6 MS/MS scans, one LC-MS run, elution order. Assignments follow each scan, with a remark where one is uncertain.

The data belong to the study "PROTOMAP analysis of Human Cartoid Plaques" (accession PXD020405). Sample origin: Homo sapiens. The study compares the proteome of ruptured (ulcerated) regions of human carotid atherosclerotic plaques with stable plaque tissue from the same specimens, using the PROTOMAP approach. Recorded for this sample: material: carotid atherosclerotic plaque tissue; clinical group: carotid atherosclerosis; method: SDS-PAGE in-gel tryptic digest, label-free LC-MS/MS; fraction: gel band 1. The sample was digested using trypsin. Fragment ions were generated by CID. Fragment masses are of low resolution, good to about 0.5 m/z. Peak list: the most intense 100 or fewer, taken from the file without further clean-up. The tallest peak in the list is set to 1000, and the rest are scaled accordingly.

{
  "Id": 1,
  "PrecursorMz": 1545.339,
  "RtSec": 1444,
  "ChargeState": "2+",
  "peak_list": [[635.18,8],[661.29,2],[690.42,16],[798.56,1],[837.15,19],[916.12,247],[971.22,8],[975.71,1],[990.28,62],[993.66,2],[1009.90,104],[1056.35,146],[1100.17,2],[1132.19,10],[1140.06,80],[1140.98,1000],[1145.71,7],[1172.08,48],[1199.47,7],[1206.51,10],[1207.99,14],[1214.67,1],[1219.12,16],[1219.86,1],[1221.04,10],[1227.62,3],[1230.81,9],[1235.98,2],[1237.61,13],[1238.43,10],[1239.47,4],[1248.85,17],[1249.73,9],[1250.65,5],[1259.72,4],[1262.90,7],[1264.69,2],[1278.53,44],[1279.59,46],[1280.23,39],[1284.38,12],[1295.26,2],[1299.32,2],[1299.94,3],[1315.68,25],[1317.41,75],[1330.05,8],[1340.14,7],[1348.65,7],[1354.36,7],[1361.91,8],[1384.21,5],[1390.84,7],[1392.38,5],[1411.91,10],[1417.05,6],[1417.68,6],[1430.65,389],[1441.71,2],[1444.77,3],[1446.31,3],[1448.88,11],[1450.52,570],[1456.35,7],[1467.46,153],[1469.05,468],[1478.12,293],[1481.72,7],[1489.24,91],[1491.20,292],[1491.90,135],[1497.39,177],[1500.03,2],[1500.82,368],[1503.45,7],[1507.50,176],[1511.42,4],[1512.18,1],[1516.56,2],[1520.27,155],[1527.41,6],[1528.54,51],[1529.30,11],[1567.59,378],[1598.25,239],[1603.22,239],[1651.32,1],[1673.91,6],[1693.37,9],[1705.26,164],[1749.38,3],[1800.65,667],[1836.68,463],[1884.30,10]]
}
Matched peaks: none
Match: unidentified
Precursor neutral mass: 3088.663 Da

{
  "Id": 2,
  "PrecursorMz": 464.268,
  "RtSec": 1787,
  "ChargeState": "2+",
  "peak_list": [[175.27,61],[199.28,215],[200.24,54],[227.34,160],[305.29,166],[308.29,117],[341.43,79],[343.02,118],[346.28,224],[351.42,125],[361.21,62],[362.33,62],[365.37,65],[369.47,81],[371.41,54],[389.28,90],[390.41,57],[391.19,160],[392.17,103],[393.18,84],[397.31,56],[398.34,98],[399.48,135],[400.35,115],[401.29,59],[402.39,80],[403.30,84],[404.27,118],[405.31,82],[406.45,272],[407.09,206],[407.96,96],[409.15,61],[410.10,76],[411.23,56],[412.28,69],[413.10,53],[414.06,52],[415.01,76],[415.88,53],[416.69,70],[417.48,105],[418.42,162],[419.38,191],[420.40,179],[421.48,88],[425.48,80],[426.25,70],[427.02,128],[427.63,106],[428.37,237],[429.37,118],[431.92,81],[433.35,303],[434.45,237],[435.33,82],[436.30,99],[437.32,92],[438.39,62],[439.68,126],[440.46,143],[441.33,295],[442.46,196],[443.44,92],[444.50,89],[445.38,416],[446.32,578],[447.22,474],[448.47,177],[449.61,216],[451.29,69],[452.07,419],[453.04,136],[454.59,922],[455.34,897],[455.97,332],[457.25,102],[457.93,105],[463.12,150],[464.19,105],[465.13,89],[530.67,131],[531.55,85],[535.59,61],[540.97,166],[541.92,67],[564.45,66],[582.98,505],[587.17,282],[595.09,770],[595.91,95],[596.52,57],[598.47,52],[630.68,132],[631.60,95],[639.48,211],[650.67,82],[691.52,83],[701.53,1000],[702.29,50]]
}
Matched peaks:
| m/z | ion |
|---|---|
| 305.29 | y3 |
| 433.35 | y4 |
| 701.53 | y7 |
| 227.34 | b2 |
| 341.43 | b3 |
| 398.34 | b4 |
| 199.28 | a2 |
Match: IINGPQGTK [high]
Mods: none
Calculated monoisotopic mass: 926.5185 Da
Cleavages seen: 5 of 8
Organism: Homo sapiens
Precursor neutral mass: 926.521 Da
Residues whose order the peaks leave open: G7-K9

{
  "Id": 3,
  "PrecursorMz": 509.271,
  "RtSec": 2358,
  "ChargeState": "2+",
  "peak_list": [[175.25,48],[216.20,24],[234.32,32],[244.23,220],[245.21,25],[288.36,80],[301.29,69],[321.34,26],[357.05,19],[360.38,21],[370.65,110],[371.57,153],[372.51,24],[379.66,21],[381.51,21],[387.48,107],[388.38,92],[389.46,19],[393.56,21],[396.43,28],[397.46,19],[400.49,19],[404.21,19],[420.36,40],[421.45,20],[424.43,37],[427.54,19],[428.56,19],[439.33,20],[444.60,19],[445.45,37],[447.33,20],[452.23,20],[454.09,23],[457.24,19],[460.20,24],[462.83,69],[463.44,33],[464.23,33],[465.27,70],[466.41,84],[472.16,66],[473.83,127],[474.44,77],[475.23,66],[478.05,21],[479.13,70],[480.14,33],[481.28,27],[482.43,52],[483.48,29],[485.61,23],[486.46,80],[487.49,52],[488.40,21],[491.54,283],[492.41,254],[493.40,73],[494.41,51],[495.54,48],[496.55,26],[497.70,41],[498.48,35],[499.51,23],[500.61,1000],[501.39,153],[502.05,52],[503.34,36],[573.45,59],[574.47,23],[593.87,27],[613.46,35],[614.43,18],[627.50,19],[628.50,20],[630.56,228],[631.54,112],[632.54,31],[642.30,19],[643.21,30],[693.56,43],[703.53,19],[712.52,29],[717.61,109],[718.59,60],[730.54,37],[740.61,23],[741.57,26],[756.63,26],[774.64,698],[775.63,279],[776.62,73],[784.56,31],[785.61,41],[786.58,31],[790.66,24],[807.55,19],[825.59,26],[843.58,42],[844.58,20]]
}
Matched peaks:
| m/z | ion |
|---|---|
| 175.25 | y1 |
| 630.56 | y7 |
| 717.61 | y8 |
| 301.29 | b3 |
| 825.59 | b10-H2O |
| 360.38 | a4 |
| 388.38 | b4 or y3 |
| 500.61 | p-H2O^2 |
| 631.54 | y7 iso1 |
| 718.59 | y8 iso1 |
Match: RGSSGAGGRGR [fairly high]
Mods: none
Calculated monoisotopic mass: 1016.5224 Da
Cleavages seen: 3 of 10
Precursor neutral mass: 1016.527 Da
Residues whose order the peaks leave open: R1-S3, G5-G10

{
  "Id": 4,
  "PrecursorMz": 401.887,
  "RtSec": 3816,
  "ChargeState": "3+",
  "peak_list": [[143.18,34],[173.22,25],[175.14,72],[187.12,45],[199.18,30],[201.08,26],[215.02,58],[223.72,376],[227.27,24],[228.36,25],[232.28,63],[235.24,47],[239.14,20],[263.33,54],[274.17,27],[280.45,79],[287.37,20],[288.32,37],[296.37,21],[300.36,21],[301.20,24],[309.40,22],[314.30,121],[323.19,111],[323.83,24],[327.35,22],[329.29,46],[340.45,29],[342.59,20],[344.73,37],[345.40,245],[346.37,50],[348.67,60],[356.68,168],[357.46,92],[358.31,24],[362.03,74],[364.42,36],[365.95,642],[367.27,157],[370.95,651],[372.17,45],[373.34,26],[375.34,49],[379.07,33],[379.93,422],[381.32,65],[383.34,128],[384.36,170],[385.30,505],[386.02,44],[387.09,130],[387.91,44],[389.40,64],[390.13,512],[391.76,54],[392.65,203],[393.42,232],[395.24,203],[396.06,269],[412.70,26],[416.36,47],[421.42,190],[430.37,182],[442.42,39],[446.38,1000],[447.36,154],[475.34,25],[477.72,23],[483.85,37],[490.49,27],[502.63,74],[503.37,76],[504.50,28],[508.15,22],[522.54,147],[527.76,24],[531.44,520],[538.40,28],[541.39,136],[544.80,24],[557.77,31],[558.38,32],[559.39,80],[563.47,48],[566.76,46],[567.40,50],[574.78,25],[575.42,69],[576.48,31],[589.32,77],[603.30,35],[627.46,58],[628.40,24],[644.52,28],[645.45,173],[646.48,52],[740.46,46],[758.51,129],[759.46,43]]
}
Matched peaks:
| m/z | ion |
|---|---|
| 175.14 | y1 |
| 345.40 | y3 |
| 446.38 | y4 |
| 223.72 | y4^2 |
| 575.42 | y5 |
| 758.51 | b6 |
| 379.93 | b6^2 |
| 430.37 | b7^2 |
| 370.95 | b6-H2O^2 |
| 421.42 | b7-H2O^2 |
| 396.06 | p-H2O^3 |
| 447.36 | y4 iso1 |
| 576.48 | y5 iso1 |
| 759.46 | b6 iso1 |
Match: QKSERETAVR [medium]
Precursor neutral mass: 1202.639 Da

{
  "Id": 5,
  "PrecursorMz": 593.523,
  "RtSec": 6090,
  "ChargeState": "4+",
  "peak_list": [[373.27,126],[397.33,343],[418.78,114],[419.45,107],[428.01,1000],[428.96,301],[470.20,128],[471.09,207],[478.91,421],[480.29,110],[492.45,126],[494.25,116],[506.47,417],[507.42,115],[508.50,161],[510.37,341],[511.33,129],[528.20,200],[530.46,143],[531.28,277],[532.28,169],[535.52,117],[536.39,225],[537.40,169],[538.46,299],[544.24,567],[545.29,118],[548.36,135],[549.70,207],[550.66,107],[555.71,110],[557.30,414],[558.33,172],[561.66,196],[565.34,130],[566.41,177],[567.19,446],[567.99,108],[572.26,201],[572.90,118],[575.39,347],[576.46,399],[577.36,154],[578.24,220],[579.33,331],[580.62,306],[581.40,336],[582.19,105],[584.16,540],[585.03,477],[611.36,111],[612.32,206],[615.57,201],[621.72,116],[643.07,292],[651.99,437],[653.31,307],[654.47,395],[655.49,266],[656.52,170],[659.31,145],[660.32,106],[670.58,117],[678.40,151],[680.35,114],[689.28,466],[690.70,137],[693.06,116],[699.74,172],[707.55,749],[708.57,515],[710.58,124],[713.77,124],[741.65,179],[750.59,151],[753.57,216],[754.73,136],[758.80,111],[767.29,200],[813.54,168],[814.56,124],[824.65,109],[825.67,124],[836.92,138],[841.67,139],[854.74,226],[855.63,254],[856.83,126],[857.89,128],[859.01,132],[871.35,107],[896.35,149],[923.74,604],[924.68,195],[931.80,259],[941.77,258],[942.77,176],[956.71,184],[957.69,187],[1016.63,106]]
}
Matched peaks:
| m/z | ion |
|---|---|
| 397.33 | y3 |
| 510.37 | y4 |
| 581.40 | y5 |
| 478.91 | y8^2 |
| 813.54 | b7 |
| 572.90 | b10^2 |
| 651.99 | b12^2 |
| 511.33 | y4 iso1 |
Match: SFSTFDKDTDSAITNC[Carbamidomethyl]ALSYK [fairly high]
Mods: carbamidomethylation on C16
Calculated monoisotopic mass: 2370.0686 Da
Cleavages seen: 7 of 20
Organism: Homo sapiens
Precursor neutral mass: 2370.063 Da
Residues whose order the peaks leave open: S1-K7, D8-D10, S11-A12, T14-C16, S19-K21

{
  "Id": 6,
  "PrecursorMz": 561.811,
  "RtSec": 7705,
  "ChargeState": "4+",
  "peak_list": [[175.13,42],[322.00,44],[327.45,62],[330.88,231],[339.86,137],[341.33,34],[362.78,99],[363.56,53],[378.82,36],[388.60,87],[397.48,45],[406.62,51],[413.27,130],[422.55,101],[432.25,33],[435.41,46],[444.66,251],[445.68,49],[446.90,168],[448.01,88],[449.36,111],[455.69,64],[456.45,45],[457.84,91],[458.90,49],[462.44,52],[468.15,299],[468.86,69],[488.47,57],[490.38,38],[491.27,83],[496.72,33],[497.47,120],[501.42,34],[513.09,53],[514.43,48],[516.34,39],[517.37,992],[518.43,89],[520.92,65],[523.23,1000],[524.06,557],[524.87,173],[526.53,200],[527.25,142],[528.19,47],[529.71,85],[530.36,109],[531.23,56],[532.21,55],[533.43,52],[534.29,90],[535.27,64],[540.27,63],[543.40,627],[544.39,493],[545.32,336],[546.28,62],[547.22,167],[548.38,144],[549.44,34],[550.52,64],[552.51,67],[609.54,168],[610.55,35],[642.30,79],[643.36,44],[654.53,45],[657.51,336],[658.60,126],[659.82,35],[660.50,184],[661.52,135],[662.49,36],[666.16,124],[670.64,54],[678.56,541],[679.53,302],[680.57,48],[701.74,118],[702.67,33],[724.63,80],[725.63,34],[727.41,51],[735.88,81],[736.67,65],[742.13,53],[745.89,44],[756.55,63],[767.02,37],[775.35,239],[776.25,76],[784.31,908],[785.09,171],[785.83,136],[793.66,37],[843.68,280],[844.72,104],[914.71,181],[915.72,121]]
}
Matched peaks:
| m/z | ion |
|---|---|
| 543.40 | y5 |
| 657.51 | y6 |
| 756.55 | y7 |
| 843.68 | y8 |
| 422.55 | y8^2 |
| 914.71 | y9 |
| 784.31 | y15^2 |
| 678.56 | b6 |
| 609.54 | b11^2 |
| 666.16 | b12^2 |
| 701.74 | b13^2 |
| 526.53 | y5-NH3 |
| 660.50 | b6-H2O |
| 735.88 | y14^2 or b14-H2O^2 |
| 775.35 | b7 or y15-H2O^2 |
| 658.60 | y6 iso1 |
| 679.53 | b6 iso1 |
| 844.72 | y8 iso1 |
| 915.72 | y9 iso1 |
Match: QSTFTLPLSNQLASVNPSLVK [fairly high]
Mods: none
Calculated monoisotopic mass: 2243.2161 Da
Cleavages seen: 7 of 20
Organism: Homo sapiens
Precursor neutral mass: 2243.215 Da
Residues whose order the peaks leave open: Q1-L6, P7-Q11, P17-K21